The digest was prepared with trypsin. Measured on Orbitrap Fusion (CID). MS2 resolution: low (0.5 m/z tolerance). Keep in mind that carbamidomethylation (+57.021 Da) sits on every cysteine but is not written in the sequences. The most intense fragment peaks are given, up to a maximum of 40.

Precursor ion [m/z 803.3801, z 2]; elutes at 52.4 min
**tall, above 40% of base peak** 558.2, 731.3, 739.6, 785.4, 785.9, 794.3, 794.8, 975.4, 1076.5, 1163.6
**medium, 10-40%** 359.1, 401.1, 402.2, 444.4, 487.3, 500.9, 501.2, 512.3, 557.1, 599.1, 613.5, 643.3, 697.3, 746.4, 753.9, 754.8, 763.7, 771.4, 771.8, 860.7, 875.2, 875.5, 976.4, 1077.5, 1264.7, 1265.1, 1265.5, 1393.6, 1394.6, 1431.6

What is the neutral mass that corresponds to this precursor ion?
The m/z less the proton mass (1.00728), all multiplied by 2, is 1604.746 Da.

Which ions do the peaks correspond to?
359.1: y3 | 487.3: y4 | 512.3: b5-18 | 613.5: b6-18 | 697.3: y12(2+) | 731.3: y6 | 746.4: b7 | 753.9: y13(2+) | 794.3: prec-18(2+) | 875.5: b8 | 975.4: y8 | 976.4: y8 13C | 1076.5: y9 | 1077.5: y9 13C | 1163.6: y10 | 1264.7: y11 | 1393.6: y12 | 1394.6: y12 13C | 1431.6: b13

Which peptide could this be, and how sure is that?
1. VLETSTDEDEQLAR (99%)

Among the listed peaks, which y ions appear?
y3, y4, y6, y8, y9, y10, y11, y12 and y13.